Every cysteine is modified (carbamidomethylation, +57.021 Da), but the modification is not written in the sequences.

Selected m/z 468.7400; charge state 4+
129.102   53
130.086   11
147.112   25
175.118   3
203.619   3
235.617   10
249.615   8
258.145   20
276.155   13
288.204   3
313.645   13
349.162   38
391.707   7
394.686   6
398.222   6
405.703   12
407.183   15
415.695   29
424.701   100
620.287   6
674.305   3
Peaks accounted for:
y1 147.11
y2 276.16
y6 620.29
b4++ 249.62
b6++ 313.65
b7++ 349.16
b8++ 405.70
y1-H2O 129.10
y1-NH3 130.09
y2-H2O 258.15
Best match: RM(ox)GHAGAIISGGKGTADEK
ID confidence: 90%
Mass error: -0.6 ppm
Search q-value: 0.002

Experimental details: This one is from Pseudomonas putida KT2440. Conditions of this sample: strain: PaW85 (KT2440 isogenic); material: whole cells; genotype: truA deletion; medium: M9 glucose + casamino acids; time: mid-log phase. The enzyme used for digestion was trypsin. Mass spectrometer used: LTQ Orbitrap XL.